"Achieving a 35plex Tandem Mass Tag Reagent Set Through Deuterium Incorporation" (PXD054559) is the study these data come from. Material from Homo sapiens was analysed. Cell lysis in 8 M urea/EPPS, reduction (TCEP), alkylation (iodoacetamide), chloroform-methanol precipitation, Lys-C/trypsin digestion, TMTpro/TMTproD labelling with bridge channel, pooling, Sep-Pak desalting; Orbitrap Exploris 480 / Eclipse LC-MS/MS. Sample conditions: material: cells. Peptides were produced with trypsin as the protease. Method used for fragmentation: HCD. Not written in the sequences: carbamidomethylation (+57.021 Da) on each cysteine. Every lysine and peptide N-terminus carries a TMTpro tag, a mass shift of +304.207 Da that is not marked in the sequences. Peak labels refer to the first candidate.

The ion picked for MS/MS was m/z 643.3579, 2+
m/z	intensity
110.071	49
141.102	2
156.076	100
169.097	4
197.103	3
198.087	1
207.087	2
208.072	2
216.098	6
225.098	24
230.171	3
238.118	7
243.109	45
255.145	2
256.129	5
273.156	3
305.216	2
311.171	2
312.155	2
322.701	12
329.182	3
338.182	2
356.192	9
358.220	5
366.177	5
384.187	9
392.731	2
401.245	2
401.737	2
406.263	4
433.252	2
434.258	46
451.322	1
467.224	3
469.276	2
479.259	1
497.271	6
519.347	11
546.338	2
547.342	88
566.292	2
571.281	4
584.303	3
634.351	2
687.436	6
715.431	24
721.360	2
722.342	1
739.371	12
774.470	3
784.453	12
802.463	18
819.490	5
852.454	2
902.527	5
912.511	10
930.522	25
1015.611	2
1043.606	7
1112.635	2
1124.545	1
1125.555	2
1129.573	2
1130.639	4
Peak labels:
ion	m/z
y1	156.076
b2	547.342
imm(H)	110.071
b1	434.258
y2	243.109
b6	930.522
b4	715.431
y2-18	225.098
b5	802.463
b5-18	784.453
y7	739.371
a2	519.347
b6-18	912.511
y3	356.192
int(PASQ)	384.187
int(PAS-18)	238.118
b7	1043.606
int(SQ)	216.098
int(PASQL)	497.271
a4	687.436
a6	902.527
int(PAS)	256.129
int(PA)	169.097
b8	1130.639
a1	406.263
y5	571.281
y4-17	467.224
a5	774.470
int(PASQLS)	584.303
int(SQL)	329.182
y3-18	338.182
whole tag	305.216
y7-18	721.360
b8-18	1112.635
a7	1015.611
y8	852.454
int(PA-28)	141.102
int(SQL-18)	311.171
p-18^2	634.351
int(SQ-18)	198.087
y7-17	722.342
Candidates, best first:
* EIPASQLSH | 0.99
PTMs: only the fixed ones
Chemical formula: C50[13C]7H93N13[15N]2O18
Explained intensity: 90%
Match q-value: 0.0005
From protein: SR-related and CTD-associated factor 8 (SCAF8, Q9UPN6)
Location: 282-290
Precursor neutral mass: 1284.701 Da
Cleavage: one end was not made by the enzyme
Order not fixed by the main ion series: P3-A4